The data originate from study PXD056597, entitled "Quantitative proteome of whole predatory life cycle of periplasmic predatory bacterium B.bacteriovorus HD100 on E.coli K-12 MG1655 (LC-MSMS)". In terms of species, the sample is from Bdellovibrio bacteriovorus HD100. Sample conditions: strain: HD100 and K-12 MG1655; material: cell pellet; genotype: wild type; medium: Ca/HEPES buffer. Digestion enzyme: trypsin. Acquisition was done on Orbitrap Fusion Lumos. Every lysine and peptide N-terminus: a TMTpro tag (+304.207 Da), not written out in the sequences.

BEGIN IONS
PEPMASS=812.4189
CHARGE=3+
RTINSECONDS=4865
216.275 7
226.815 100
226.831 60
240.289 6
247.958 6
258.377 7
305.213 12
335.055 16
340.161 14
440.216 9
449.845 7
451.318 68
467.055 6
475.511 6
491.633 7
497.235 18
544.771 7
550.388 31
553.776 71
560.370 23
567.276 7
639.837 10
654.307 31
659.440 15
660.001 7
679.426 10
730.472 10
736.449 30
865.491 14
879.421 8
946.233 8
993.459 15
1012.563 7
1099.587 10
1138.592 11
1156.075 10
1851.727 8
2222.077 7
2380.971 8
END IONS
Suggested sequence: DM[+15.9949]SPQNIMVSFEGEVK
Match probability: 0.99
Calculated monoisotopic mass: 2434.2369 Da; Precursor error: -0.8 ppm; Intensity explained: 36%; Bonds covered: 11 of 15; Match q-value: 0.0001; Organism: Bdellovibrio bacteriovorus; Precursor neutral mass: 2434.235 Da; Residues the ladder does not order: D1-M2, P4-Q5, I7-V9
Assignments: 451.32 -> y1, 550.39 -> y2, 679.43 -> y3, 736.45 -> y4, 865.49 -> y5, 1012.56 -> y6, 1099.59 -> y7, 567.28 -> b2, 654.31 -> b3, 879.42 -> b5, 993.46 -> b6, 340.16 -> internal PQN, 305.21 -> tag ion